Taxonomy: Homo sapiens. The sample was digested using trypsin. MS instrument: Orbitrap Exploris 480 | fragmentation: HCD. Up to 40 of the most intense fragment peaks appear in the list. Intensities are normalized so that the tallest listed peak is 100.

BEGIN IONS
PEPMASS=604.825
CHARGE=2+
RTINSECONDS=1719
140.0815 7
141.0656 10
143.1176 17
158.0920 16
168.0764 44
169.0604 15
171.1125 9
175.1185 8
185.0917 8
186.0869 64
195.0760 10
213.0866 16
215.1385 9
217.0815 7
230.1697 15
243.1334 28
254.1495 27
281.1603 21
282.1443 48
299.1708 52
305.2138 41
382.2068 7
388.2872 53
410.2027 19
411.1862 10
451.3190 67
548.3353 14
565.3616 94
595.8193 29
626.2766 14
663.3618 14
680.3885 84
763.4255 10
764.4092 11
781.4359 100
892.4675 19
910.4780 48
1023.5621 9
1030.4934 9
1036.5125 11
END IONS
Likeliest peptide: QGLETDNK(+304.21) (99%)
Mods: a TMTpro tag on K8; Chemical formula: C44[13C]7H86N12[15N]2O19; Monoisotopic mass: 1207.6369 Da; Share of listed intensity explained: 83%; Bonds covered: 6 of 7; Protein: Myosin-10 (MYH10, P35580); Residues: 1227-1234; Organism: Homo sapiens; Order not shown by the fragments: Q1-G2
Fragment matches: int. GL-28 (143.1176), a(2) (158.0920), b(2)-18 (168.0764), b(2)-17 (169.0604), int. GL (171.1125), b(2) (186.0869), int. LE-28 (215.1385), int. TD (217.0815), int. LE (243.1334), b(3)-18 (281.1603), b(3)-17 (282.1443), b(3) (299.1708), intact tag (305.2138), b(4)-18 (410.2027), b(4)-17 (411.1862), y(1) (451.3190), y(2)-17 (548.3353), y(2) (565.3616), parent-18^2 (595.8193), b(6)-18 (626.2766), y(3)-17 (663.3618), y(3) (680.3885), y(4)-18 (763.4255), y(4)-17 (764.4092), y(4) (781.4359), y(5)-18 (892.4675), y(5) (910.4780), y(6) (1023.5621)